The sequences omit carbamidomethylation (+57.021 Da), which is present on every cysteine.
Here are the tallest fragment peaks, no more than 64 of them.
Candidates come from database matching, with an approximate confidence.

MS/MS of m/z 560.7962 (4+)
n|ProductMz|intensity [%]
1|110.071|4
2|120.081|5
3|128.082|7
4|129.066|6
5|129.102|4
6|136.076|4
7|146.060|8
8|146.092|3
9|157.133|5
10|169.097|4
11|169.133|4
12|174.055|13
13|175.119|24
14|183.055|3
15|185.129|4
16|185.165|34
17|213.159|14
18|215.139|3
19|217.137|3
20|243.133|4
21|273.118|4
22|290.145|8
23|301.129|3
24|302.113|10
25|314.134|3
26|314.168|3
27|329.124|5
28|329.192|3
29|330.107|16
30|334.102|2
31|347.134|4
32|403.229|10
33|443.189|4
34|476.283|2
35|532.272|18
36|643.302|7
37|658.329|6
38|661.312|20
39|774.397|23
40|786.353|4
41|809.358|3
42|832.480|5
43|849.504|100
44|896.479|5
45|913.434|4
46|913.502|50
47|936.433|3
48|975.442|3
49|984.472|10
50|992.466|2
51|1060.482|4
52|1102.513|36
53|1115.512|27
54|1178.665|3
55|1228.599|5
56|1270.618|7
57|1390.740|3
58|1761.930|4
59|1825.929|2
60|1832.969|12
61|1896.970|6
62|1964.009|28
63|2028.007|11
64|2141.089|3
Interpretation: VLMATNRPDTLDPALM(ox)RPGR
Assignment confidence: good
Mods: oxidation on M16 | Mass error: -0.4 ppm | Share of listed intensity explained: 47% | Backbone bonds with an ion: 7 of 19 | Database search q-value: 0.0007 | Order not fixed by the main ion series: T5-D12, P13-R17, P18-G19
Fragment matches: 175.119 (y1); 329.192 (y3); 913.502 (y8); 1825.929 (y16); 1896.970 (y17); 2028.007 (y18); 2141.089 (y19); 213.159 (b2); 849.504 (y8-CH4SO); 896.479 (y8-NH3); 1178.665 (y11-CH4SO); 1390.740 (y13-CH4SO); 1761.930 (y16-CH4SO); 1832.969 (y17-CH4SO); 1964.009 (y18-CH4SO); 185.165 (a2); 314.134 (int(PDT))

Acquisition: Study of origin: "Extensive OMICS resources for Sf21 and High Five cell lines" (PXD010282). The study's record names Spodoptera frugiperda and Trichoplusia ni. Sample details: strain: Sf21; material: cells; extract: tryptic peptides, high pH reversed-phase prefractionated; method: MaxQuant Andromeda peak list, HCD FTMS. enzyme=trypsin. Multiply charged fragments may be listed at their singly charged m/z, since the data were charge-deconvoluted.